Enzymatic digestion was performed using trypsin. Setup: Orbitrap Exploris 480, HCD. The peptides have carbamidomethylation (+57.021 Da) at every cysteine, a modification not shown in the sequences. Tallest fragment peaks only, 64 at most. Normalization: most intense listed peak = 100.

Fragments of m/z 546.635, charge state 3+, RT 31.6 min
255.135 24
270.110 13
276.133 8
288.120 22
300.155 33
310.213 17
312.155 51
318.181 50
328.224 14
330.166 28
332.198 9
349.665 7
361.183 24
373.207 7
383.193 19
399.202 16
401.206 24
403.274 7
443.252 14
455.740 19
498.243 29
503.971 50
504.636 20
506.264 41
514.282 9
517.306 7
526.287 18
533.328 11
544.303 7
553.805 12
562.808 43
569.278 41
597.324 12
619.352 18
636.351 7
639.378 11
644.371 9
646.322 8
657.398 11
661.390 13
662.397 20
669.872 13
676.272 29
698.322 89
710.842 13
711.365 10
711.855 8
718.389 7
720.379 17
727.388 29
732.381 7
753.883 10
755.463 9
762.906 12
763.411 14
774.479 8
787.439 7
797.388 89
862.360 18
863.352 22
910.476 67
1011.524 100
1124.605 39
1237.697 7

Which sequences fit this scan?
* LADTLLTLVEAHGER, confident, 99%

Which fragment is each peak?
m/z 1011.524: y9
m/z 698.322: y6
m/z 797.388: y7
m/z 910.476: y8
m/z 312.155: int. DTL-H2O
m/z 562.808: y10(2+)
m/z 506.264: y9(2+)
m/z 569.278: y5
m/z 1124.605: y10
m/z 300.155: b3
m/z 498.243: y4
m/z 727.388: y13(2+)
m/z 330.166: int. DTL
m/z 401.206: b4
m/z 361.183: y3
m/z 288.120: int. ADT
m/z 455.740: y8(2+)
m/z 383.193: b4-H2O
m/z 619.352: y11(2+)
m/z 310.213: int. TLL-H2O
m/z 399.202: y7(2+)
m/z 443.252: int. DTLL
m/z 328.224: int. TLL
m/z 763.411: y14(2+) iso1
m/z 669.872: y12(2+)
m/z 270.110: int. ADT-H2O
m/z 553.805: y10-H2O(2+)
m/z 762.906: y14(2+)
m/z 514.282: b5
m/z 276.133: y5-H2O(2+)
m/z 718.389: y13-H2O(2+)
m/z 373.207: a4
m/z 349.665: y6(2+)
m/z 1237.697: y11
m/z 732.381: b14(2+)